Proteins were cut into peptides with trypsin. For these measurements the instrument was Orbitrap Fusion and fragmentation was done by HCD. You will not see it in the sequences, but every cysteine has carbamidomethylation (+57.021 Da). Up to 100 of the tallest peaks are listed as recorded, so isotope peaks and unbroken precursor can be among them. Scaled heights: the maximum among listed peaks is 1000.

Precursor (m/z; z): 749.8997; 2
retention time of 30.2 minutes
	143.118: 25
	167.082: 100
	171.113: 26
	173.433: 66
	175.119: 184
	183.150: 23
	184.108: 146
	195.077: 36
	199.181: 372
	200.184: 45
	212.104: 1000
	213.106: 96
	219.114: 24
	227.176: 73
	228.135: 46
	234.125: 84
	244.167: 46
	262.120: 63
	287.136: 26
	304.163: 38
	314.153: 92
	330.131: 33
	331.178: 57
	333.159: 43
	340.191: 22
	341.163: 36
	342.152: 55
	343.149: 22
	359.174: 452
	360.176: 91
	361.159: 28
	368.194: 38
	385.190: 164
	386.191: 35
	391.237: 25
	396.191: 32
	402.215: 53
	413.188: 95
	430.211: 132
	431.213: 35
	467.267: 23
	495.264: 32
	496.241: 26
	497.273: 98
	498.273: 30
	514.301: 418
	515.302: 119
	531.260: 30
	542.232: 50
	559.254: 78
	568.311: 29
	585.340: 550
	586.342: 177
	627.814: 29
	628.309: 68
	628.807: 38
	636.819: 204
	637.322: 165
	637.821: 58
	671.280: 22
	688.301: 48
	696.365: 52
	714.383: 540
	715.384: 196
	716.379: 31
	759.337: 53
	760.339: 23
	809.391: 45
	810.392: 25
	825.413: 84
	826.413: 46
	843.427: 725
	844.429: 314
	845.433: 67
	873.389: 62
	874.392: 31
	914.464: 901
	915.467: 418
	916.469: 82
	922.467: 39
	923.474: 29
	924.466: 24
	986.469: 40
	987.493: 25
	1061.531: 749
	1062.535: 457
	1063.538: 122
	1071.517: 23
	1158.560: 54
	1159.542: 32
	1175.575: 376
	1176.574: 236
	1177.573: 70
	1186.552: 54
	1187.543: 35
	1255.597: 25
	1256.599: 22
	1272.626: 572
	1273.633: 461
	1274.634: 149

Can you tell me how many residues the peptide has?
Its length is 13 residues.

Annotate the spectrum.
- 175.119: y1
- 304.163: y2
- 514.301: y4
- 714.383: y6
- 843.427: y7
- 1061.531: y9
- 1175.575: y10
- 1272.626: y11
- 636.819: y11(2+)
- 227.176: b2
- 585.340: b5
- 914.464: b8
- 287.136: y2-NH3
- 497.273: y4-NH3
- 696.365: y6-H2O
- 825.413: y7-H2O
- 1158.560: y10-NH3
- 1255.597: y11-NH3
- 627.814: y11-H2O(2+)
- 628.309: y11-NH3(2+)
- 568.311: b5-NH3
- 199.181: a2
- 184.108: internal PN-CO
- 212.104: internal PN
- 219.114: internal FA
- 234.125: internal NF-CO
- 262.120: internal NF
- 330.131: internal AEE
- 333.159: internal NFA
- 359.174: internal PNF
- 430.211: internal PNFA
- 559.254: internal PNFAE
- 688.301: internal PNFAEE
- 200.184: a2 isotope
- 213.106: internal PN isotope
- 360.176: internal PNF isotope
- 431.213: internal PNFA isotope
- 498.273: y4-NH3 isotope
- 515.302: y4 isotope
- 586.342: b5 isotope
- 628.807: y11-NH3(2+) isotope
- 637.322: y11(2+) isotope
- 637.821: y11(2+) 2nd isotope
- 715.384: y6 isotope
- 826.413: y7-H2O isotope
- 844.429: y7 isotope
- 845.433: y7 2nd isotope
- 915.467: b8 isotope
- 916.469: b8 2nd isotope
- 1062.535: y9 isotope
- 1063.538: y9 2nd isotope
- 1176.574: y10 isotope
- 1177.573: y10 2nd isotope
- 1256.599: y11-NH3 isotope
- 1273.633: y11 isotope
- 1274.634: y11 2nd isotope

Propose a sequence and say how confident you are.
IIPNFAEEAPIER
P(correct): 99%

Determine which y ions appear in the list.
y1, y2, y4, y6, y7, y9, y10 and y11.

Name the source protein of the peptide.
FAD dependent oxidoreductase (fixC, D5REM2), residues 58 to 70.

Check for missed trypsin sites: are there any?
It has none.